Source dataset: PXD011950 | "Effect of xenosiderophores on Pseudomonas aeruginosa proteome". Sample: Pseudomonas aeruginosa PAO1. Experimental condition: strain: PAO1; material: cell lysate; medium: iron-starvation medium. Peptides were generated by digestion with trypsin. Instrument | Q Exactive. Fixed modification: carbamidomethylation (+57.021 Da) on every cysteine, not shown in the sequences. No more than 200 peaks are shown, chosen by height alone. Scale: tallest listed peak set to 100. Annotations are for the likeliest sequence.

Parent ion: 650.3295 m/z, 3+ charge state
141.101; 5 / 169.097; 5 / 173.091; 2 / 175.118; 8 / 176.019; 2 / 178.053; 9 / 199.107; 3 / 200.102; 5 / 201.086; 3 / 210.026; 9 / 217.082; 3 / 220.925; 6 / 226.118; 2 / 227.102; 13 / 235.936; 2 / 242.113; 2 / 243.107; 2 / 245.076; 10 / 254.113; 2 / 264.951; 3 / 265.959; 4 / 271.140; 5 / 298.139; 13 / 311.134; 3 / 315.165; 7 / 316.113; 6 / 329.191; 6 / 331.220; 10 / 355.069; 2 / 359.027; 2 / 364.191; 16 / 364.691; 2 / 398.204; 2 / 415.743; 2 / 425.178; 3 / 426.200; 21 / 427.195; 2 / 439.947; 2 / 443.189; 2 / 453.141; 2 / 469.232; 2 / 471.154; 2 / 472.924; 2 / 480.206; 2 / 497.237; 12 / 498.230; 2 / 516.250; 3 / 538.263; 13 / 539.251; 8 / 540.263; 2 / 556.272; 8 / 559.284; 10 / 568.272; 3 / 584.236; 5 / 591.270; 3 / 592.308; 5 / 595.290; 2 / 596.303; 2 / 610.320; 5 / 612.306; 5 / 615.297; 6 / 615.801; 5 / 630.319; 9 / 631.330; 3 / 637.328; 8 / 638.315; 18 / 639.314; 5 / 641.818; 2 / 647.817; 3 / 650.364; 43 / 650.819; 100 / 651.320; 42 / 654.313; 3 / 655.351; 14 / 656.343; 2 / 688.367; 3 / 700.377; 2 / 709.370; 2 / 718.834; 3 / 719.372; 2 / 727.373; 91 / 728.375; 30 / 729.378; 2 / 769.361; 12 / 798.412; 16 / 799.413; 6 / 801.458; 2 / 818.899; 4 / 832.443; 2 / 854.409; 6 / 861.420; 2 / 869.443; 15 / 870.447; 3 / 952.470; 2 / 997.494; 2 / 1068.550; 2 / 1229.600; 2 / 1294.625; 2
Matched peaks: y3 +GRP = 329.191, y5 +TE = 559.284, y6 +A = 630.319, y7 +P = 727.373, y7++ = 364.191, y8 +A = 798.412, y9 +A = 869.443, y10 +Q = 997.494, y11 +A = 1068.550, y13 +PE = 1294.625, y13++ = 647.817, b2 +EA = 201.086, b5 +AGN = 443.189, b6 +L = 556.272, b7 +V = 655.351, b10 +PEA = 952.470, y5-H2O++ = 271.140, y6-H2O = 612.306, y7-H2O = 709.370, b3-H2O = 254.113, b4-H2O = 311.134, b5-H2O = 425.178, b6-H2O = 538.263, b6-NH3 = 539.251, b7-H2O = 637.328, b7-NH3 = 638.315, a2 = 173.091, internal AP-CO = 141.101, internal AP = 169.097, internal PE-CO = 199.107, internal AQ = 200.102, internal PE = 227.102, internal AGN = 243.107, internal PEA = 298.139, internal PEAQ = 426.200, internal PEAQA = 497.237, internal PEAQAA = 568.272, y7++ isotope = 364.691, b7-NH3 isotope = 639.314, y7 isotope = 728.375, y7 2nd isotope = 729.378, y8 isotope = 799.413, y9 isotope = 870.447
Candidates, best first:
1. EAAGNLVPEAQAAPATEGRP | confident
Elemental formula: C82H133N25O30; Mass error: +0.8 ppm; Share of listed intensity explained: 51%; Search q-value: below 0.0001; Neutral mass: 1947.967 Da